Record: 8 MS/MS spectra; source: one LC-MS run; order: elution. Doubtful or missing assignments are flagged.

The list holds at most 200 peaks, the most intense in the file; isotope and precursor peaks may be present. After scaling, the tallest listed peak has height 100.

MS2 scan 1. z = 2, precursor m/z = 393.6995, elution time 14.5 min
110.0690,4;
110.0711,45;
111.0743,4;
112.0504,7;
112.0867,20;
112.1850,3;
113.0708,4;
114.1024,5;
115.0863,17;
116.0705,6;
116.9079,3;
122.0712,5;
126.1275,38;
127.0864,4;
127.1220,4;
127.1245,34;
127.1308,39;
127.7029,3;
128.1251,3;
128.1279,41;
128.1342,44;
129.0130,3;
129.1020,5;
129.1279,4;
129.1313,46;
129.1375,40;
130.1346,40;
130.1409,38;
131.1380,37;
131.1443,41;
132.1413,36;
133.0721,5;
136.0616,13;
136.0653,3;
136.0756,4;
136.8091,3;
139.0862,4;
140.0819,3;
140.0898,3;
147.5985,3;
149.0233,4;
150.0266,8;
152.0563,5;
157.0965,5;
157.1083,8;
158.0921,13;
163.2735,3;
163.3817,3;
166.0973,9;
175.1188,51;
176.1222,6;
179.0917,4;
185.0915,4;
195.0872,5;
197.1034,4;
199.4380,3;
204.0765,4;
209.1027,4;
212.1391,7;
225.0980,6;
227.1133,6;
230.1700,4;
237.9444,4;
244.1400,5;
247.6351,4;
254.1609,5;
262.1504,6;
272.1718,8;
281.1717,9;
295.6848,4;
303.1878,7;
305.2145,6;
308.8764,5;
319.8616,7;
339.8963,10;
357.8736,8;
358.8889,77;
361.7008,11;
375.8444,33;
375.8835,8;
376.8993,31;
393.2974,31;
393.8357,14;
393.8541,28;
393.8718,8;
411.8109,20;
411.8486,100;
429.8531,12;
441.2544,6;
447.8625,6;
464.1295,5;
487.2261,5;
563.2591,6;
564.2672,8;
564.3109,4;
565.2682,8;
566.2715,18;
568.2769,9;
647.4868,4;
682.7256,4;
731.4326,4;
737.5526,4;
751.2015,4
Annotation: no assignments
Match: not identified

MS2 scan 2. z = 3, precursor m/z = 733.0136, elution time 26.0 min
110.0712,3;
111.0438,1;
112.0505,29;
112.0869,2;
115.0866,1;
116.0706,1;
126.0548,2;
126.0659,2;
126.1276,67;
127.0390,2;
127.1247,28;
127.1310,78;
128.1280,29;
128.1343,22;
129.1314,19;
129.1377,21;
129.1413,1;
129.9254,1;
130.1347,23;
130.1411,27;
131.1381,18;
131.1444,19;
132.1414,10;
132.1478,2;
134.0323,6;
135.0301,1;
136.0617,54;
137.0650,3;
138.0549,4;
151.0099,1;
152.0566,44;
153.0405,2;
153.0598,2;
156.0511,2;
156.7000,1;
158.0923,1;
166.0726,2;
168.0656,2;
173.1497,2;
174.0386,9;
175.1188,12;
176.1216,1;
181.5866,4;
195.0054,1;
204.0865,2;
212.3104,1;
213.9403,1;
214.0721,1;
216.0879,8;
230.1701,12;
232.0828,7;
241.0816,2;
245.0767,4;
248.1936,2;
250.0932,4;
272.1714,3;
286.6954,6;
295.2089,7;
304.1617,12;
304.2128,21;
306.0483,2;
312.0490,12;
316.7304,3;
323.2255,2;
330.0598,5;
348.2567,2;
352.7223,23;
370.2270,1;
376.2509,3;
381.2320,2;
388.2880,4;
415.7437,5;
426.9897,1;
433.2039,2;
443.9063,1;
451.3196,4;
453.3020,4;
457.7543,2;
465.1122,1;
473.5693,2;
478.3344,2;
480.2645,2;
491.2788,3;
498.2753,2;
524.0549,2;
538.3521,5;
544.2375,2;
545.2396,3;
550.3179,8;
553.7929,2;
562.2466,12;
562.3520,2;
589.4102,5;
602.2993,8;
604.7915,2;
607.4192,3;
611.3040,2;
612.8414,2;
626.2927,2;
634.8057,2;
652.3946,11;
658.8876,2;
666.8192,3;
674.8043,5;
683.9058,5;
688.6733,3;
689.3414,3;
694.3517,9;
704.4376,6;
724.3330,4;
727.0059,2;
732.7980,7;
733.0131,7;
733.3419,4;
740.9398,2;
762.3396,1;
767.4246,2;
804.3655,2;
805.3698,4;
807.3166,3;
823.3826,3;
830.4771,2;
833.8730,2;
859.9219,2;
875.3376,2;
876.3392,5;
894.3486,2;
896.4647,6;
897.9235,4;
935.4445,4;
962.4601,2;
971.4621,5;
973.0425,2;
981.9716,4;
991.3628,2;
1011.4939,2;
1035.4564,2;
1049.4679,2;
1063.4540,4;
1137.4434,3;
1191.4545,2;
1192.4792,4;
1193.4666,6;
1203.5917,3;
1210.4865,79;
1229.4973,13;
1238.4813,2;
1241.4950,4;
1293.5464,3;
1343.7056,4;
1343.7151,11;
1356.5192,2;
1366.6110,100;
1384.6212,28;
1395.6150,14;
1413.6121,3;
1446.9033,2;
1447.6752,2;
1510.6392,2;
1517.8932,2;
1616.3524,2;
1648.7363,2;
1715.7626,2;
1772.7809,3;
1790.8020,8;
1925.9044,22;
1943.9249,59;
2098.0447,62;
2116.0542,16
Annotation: no assignments
Match: no peptide assigned

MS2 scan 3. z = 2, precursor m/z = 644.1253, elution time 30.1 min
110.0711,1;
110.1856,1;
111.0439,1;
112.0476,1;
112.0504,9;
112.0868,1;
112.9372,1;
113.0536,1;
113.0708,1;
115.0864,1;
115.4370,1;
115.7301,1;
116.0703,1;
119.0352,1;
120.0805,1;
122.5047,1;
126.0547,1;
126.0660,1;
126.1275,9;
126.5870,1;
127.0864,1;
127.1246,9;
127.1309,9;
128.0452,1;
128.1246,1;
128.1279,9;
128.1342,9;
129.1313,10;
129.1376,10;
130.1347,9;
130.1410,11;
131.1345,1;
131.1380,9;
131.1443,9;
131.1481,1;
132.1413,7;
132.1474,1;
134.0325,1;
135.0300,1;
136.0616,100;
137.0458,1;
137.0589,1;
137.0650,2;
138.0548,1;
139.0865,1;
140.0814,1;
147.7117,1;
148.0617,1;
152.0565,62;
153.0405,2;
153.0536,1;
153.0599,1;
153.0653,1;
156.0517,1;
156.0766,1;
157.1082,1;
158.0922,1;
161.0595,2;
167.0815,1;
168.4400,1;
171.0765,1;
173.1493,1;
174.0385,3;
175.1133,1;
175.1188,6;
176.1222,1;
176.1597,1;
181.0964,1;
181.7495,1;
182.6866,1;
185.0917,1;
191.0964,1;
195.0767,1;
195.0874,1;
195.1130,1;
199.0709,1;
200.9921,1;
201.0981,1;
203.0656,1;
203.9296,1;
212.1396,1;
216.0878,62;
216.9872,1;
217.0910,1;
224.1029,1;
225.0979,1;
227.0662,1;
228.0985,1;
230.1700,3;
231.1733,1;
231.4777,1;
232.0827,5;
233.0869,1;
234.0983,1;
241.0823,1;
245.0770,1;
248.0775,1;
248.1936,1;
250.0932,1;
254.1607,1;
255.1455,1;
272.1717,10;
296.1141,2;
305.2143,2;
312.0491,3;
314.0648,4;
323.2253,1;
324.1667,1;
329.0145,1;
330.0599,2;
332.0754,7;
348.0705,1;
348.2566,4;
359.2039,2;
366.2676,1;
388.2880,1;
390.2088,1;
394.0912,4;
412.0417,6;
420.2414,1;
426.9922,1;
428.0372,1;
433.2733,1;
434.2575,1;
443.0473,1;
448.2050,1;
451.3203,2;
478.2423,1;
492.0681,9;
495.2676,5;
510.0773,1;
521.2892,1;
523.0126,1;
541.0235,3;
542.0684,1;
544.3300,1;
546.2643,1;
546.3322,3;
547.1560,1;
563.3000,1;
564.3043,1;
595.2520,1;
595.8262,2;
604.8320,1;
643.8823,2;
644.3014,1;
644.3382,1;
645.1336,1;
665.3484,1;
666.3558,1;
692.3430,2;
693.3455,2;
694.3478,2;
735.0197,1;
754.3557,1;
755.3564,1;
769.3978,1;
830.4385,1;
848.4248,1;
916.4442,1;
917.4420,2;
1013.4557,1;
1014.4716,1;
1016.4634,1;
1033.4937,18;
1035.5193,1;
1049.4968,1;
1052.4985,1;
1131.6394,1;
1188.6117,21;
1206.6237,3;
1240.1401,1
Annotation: no assignments
Match: no peptide assigned

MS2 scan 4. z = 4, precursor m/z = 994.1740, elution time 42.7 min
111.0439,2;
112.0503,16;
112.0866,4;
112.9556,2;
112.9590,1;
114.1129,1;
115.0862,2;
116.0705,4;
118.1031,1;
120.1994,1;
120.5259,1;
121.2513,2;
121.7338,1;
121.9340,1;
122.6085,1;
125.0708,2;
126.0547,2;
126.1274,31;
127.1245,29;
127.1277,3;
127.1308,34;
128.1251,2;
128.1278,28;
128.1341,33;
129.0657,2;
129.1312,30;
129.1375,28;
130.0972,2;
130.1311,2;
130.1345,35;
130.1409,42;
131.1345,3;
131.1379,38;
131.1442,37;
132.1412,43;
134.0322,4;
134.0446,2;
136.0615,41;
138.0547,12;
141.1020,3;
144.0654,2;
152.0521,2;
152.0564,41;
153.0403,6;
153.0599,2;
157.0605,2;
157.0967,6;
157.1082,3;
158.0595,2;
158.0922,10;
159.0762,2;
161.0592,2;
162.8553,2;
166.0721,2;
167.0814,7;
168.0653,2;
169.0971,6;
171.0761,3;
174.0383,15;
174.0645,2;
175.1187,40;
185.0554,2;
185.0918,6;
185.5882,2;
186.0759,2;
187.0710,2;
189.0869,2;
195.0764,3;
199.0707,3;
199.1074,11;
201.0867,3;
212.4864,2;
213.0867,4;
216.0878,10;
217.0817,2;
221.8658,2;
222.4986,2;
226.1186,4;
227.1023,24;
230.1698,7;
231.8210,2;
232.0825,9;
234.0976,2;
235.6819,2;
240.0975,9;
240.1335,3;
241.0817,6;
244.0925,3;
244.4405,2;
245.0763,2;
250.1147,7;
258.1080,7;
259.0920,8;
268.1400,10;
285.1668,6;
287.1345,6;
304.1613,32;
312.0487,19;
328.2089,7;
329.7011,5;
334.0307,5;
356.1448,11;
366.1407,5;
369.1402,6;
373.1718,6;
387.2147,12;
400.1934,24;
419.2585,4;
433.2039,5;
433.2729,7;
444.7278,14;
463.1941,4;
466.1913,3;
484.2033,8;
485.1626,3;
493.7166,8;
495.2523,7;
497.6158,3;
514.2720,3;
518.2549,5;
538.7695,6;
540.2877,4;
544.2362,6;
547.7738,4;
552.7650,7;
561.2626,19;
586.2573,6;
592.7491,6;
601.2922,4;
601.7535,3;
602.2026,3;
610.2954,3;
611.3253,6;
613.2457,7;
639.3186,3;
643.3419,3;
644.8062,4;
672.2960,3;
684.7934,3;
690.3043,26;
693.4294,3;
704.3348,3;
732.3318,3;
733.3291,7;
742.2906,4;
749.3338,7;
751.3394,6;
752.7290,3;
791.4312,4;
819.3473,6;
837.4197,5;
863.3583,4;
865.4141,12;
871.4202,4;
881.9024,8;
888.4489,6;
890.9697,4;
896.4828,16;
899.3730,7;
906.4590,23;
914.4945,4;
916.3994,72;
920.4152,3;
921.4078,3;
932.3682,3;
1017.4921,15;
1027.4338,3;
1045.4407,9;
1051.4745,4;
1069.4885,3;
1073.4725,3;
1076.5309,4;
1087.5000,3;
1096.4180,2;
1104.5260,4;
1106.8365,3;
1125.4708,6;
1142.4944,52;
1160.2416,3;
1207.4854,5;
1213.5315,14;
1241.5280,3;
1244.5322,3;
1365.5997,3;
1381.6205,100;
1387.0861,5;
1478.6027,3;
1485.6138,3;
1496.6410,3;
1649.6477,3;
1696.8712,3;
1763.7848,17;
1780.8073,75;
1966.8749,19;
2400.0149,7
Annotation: 175.1187 -> y1 +R | 304.1613 -> y2 +E | 433.2039 -> y3 +E | 561.2626 -> y4 +Q | 690.3043 -> y5 +E | 819.3473 -> y6 +E | 916.3994 -> y7 +P | 1045.4407 -> y8 +E | 1142.4944 -> y9 +P | 1213.5315 -> y10 +A | 1381.6205 -> y12 +PA | 1496.6410 -> y13 +D | 1780.8073 -> y15 +QR | 1966.8749 -> y17 +AD | 2400.0149 -> y22 | 433.2729 -> b1 +[+304.2071]-Q | 493.7166 -> b5++ | 601.7535 -> b7++ +ES | 157.1082 -> y1-H2O | 158.0922 -> y1-NH3 | 287.1345 -> y2-NH3 | 544.2362 -> y4-NH3 | 672.2960 -> y5-H2O | 899.3730 -> y7-NH3 | 1027.4338 -> y8-H2O | 1125.4708 -> y9-NH3 | 1763.7848 -> y15-NH3 | 881.9024 -> y15-H2O++ | 1485.6138 -> y28-H2O++ | 329.7011 -> b3-H3PO4++ | 387.2147 -> b4-H3PO4++ | 888.4489 -> b5-H3PO4 | 444.7278 -> b5-H3PO4++ | 1017.4921 -> b6-H3PO4 | 1104.5260 -> b7-H3PO4 | 552.7650 -> b7-H3PO4++ | 592.7491 -> b7-H2O++ | 601.2922 -> b8-H3PO4++ | 644.8062 -> b9-H3PO4++ | 684.7934 -> b9-H2O++ | 141.1020 -> PA-CO internal | 157.0967 -> SP-CO internal | 159.0762 -> DA-CO internal | 167.0814 -> SP-H2O internal | 169.0971 -> PA internal | 171.0761 -> ST-H2O internal | 185.0918 -> SP internal | 187.0710 -> DA internal | 189.0869 -> ST internal | 199.0707 -> ES-H2O internal | 199.1074 -> PE-CO internal | 213.0867 -> DP internal | 217.0817 -> ES internal | 227.1023 -> PE internal | 240.0975 -> EQ-H2O internal | 240.1335 -> PAA internal | 241.0817 -> EE-H2O internal | 244.0925 -> DQ internal | 245.0763 -> DE internal | 258.1080 -> EQ internal | 259.0920 -> EE internal | 285.1668 -> QR internal | 356.1448 -> EPE internal | 373.1718 -> SPST internal | 400.1934 -> DQR internal | 484.2033 -> PEEQ internal | 613.2457 -> PEEQE internal | 742.2906 -> PEEQEE internal | 112.0866 -> imm. R-NH3 | 126.1274 -> reporter ion | 127.1245 -> reporter ion | 127.1277 -> reporter ion | 127.1308 -> reporter ion | 128.1251 -> reporter ion | 128.1278 -> reporter ion | 128.1341 -> reporter ion | 129.1312 -> reporter ion | 129.1375 -> reporter ion | 130.1311 -> reporter ion | 130.1345 -> reporter ion | 130.1409 -> reporter ion | 131.1345 -> reporter ion | 131.1379 -> reporter ion | 131.1442 -> reporter ion | 132.1412 -> reporter ion
Match: [+304.2071]-QRS[+79.9663]DDESPSTSSGSSDADQRDPAAPEPEEQEER (possible, 60%); [+304.2071]-QRSDDES[+79.9663]PSTSSGSSDADQRDPAAPEPEEQEER (possible, 40%)
Too few site-determining ions to place the modification firmly.

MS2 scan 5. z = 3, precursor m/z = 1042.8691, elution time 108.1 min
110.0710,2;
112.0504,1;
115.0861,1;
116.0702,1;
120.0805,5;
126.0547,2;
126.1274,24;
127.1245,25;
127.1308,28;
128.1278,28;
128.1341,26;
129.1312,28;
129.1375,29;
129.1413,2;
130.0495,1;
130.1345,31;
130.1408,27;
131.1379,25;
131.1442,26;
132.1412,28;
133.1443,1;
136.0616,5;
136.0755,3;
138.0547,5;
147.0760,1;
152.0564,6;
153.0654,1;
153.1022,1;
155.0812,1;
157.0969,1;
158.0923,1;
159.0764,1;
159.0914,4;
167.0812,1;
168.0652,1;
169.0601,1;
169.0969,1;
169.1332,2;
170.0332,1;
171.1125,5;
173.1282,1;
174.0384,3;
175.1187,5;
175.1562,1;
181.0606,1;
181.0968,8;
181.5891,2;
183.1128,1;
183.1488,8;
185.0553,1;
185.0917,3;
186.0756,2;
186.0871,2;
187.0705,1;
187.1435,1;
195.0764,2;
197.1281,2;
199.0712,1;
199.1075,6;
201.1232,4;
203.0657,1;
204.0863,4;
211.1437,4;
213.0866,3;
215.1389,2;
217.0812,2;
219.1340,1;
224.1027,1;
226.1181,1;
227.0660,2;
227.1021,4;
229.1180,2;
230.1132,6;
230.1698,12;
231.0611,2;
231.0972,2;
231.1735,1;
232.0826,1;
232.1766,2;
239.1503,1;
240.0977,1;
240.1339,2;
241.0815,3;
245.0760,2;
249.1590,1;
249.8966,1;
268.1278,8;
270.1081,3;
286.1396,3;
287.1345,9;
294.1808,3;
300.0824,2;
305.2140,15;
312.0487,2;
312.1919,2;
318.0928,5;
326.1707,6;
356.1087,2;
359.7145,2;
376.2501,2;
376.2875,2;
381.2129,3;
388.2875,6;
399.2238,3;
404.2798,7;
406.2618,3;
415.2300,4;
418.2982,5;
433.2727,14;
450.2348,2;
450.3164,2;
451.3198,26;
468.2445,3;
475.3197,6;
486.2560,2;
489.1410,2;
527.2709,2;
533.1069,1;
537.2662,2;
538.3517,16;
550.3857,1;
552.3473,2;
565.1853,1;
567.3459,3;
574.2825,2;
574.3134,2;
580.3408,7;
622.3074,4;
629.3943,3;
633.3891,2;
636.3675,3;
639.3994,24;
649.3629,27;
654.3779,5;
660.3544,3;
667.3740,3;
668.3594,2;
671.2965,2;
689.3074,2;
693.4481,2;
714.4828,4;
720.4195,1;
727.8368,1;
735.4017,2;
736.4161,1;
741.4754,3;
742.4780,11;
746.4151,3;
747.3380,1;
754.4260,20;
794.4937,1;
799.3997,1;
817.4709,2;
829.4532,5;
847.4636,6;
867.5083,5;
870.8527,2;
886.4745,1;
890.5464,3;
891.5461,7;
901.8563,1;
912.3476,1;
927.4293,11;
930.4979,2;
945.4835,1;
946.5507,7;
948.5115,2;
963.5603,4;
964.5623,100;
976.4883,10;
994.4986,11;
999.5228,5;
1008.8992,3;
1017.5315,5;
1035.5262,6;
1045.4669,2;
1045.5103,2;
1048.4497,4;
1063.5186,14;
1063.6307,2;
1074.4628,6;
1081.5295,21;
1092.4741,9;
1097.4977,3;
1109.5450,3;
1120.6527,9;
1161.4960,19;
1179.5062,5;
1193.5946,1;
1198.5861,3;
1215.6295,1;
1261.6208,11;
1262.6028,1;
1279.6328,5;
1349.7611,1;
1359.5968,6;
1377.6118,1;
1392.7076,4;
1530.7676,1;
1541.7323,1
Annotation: 451.3198 -> y1 +K[+304.2071] | 538.3517 -> y2 +S | 639.3994 -> y3 +T | 754.4260 -> y4 +D | 867.5083 -> y5 +L | 964.5623 -> y6 +P | 1063.6307 -> y7 +V | 1120.6527 -> y8 +G | 1349.7611 -> y10 +TQ | 433.2727 -> b1 +[+304.2071]-Q | 580.3408 -> b2 +F | 747.3380 -> b3 +S[+79.9663] | 1092.4741 -> b6 +PTM[+15.9949] | 1179.5062 -> b7 +S | 1377.6118 -> b9 +PT | 736.4161 -> y4-H2O | 946.5507 -> y6-H2O | 649.3629 -> b3-H3PO4 | 746.4151 -> b4-H3PO4 | 847.4636 -> b5-H3PO4 | 927.4293 -> b5-H2O | 994.4986 -> b6-H3PO4 | 1074.4628 -> b6-H2O | 1081.5295 -> b7-H3PO4 | 1161.4960 -> b7-H2O | 1279.6328 -> b9-H3PO4 | 1359.5968 -> b9-H2O | 1392.7076 -> b10-H3PO4 | 552.3473 -> a2 | 157.0969 -> GV internal | 158.0923 -> QG-CO internal | 167.0812 -> SP-H2O internal | 169.1332 -> VP-CO internal | 171.1125 -> PT-CO internal | 173.1282 -> LS-CO internal | 181.0968 -> PT-H2O internal | 183.1128 -> LS-H2O internal | 183.1488 -> PL-CO internal | 185.0917 -> SP internal | 186.0871 -> QG internal | 187.1435 -> TL-CO internal | 197.1281 -> VP internal | 199.0712 -> DT-H2O internal | 199.1075 -> PT internal | 201.1232 -> LS internal | 211.1437 -> PL internal | 215.1389 -> TL internal | 217.0812 -> DT internal | 229.1180 -> LD internal | 230.1132 -> TQ internal | 268.1278 -> SPT-H2O internal | 286.1396 -> SPT internal | 287.1345 -> TQG internal | 294.1808 -> PTL-H2O internal | 312.1919 -> PTL internal | 326.1707 -> PLD internal | 399.2238 -> SPTL internal | 486.2560 -> PTLSS internal | 120.0805 -> imm. F | 305.2140 -> tag ion | 126.1274 -> reporter ion | 127.1245 -> reporter ion | 127.1308 -> reporter ion | 128.1278 -> reporter ion | 128.1341 -> reporter ion | 129.1312 -> reporter ion | 129.1375 -> reporter ion | 129.1413 -> reporter ion | 130.1345 -> reporter ion | 130.1408 -> reporter ion | 131.1379 -> reporter ion | 131.1442 -> reporter ion | 132.1412 -> reporter ion | 133.1443 -> reporter ion
Match: [+304.2071]-QFS[+79.9663]PTM[+15.9949]SPTLSSITQGVPLDTSK[+304.2071] (confident, 98%)

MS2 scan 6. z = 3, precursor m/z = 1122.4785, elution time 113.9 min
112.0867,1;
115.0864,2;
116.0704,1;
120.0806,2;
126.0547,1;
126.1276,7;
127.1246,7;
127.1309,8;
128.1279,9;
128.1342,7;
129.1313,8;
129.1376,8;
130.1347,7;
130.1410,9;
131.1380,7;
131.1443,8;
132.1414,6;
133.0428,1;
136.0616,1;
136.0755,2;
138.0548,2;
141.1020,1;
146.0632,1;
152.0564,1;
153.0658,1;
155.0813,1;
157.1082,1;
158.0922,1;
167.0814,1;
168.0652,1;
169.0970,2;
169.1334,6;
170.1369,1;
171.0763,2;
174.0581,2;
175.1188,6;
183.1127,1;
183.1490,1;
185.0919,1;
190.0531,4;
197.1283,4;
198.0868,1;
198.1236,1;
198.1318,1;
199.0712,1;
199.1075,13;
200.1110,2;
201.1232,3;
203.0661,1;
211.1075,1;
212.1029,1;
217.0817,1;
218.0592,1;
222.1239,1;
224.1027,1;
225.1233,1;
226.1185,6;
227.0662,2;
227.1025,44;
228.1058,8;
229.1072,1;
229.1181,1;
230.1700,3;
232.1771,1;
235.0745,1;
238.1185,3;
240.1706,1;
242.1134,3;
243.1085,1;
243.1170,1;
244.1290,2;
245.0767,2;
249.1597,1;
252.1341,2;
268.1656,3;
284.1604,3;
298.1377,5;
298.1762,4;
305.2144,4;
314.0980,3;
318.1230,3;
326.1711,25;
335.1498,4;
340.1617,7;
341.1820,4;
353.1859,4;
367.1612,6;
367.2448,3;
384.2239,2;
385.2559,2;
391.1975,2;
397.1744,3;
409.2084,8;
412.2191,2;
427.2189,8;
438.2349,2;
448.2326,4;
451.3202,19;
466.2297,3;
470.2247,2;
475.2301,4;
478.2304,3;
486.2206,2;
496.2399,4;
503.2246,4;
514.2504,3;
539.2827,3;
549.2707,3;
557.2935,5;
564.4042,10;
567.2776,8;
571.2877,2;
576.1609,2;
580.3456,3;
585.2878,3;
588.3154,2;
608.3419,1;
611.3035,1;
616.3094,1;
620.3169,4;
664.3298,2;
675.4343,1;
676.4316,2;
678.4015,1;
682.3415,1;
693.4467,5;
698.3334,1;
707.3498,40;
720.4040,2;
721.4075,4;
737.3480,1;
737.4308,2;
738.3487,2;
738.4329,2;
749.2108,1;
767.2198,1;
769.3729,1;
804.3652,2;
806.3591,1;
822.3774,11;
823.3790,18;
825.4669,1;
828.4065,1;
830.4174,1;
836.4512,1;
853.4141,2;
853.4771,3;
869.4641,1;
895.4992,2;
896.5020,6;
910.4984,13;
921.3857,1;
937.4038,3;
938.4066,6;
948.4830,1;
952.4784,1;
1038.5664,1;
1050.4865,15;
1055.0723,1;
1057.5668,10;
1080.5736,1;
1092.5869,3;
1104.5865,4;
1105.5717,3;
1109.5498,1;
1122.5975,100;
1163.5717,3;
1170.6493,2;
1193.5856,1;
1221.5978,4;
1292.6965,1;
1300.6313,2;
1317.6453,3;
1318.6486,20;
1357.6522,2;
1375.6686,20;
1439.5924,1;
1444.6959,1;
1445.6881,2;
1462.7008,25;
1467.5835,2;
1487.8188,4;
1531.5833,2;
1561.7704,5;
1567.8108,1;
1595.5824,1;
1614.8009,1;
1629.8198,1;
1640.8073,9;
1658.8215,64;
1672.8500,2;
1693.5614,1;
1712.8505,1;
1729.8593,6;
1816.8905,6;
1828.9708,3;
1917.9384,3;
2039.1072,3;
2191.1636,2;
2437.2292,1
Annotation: no assignments
Match: unknown

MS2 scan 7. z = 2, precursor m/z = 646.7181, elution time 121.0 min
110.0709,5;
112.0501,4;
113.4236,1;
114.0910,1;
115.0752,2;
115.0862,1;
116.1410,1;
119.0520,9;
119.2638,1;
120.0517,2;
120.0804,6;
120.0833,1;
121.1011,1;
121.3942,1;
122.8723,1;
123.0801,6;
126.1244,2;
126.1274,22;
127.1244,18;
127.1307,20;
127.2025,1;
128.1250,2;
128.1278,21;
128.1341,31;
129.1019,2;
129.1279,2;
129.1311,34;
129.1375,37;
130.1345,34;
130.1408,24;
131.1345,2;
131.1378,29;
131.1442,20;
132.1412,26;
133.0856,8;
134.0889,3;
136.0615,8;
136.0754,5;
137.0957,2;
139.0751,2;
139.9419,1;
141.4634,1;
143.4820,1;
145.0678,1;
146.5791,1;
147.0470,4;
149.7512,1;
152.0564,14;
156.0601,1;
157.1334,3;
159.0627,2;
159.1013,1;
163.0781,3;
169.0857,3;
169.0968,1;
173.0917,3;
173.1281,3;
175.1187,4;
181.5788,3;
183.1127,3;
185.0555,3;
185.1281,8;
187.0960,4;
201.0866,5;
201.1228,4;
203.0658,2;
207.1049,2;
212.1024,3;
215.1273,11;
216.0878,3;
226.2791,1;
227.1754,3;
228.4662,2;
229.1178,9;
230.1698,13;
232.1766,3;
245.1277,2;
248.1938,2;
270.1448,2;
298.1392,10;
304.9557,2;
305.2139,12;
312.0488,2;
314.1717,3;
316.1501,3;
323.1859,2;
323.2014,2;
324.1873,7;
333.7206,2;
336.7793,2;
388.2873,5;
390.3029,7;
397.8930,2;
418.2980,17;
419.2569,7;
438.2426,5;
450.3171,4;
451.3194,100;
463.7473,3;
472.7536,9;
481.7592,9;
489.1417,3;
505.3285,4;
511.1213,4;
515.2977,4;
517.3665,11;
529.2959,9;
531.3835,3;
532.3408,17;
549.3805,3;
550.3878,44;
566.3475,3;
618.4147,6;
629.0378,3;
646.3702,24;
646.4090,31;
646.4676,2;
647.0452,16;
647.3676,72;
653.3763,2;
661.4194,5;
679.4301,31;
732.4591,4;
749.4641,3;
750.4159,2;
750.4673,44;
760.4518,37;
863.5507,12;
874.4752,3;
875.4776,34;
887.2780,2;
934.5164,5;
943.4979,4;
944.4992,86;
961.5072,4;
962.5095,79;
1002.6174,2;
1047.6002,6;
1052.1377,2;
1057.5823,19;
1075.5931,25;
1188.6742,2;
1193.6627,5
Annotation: no assignments
Match: unassigned
A peptide near this m/z would explain some peaks: [+304.2071]-NLDLDSIIAEVK[+304.2071], 3+, precursor 646.72. Ions: 451.3194 -> y1 | 532.3408 -> b2 | 550.3878 -> y2 | 647.3676 -> b3 | 679.4301 -> y3 | 750.4673 -> y4 | 760.4518 -> b4 | 863.5507 -> y5 | 875.4776 -> b5 | 962.5095 -> b6 | 1075.5931 -> b7 | 1188.6742 -> b8

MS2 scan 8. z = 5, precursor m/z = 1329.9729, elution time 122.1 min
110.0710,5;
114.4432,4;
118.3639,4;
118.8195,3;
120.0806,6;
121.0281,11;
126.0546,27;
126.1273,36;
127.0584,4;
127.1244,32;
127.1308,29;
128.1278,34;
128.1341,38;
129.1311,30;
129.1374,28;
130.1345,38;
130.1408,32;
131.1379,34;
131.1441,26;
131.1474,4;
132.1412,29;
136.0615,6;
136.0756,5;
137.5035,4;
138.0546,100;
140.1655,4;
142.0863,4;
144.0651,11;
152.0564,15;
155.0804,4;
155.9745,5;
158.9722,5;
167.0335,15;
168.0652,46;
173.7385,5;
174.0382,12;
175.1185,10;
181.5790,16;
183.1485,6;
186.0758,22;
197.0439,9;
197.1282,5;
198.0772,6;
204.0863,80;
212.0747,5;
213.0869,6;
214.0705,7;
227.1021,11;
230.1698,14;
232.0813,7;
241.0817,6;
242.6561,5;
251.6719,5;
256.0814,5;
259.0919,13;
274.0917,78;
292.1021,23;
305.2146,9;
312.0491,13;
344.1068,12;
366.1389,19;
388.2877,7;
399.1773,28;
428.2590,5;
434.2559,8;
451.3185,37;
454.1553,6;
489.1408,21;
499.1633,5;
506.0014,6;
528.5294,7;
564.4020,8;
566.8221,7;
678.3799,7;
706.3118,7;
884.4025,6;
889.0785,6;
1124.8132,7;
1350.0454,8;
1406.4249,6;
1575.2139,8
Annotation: no assignments
Match: none found

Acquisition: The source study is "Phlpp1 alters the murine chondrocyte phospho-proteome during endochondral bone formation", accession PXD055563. Organism(s): Mus musculus. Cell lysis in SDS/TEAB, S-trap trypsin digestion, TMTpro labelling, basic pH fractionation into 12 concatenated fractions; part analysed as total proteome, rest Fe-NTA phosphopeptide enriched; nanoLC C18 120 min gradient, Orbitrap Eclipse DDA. Sample details: material: chondrocytes; extract: phosphopeptide enriched (Fe-NTA); fraction: 06. Cleavage enzyme: trypsin.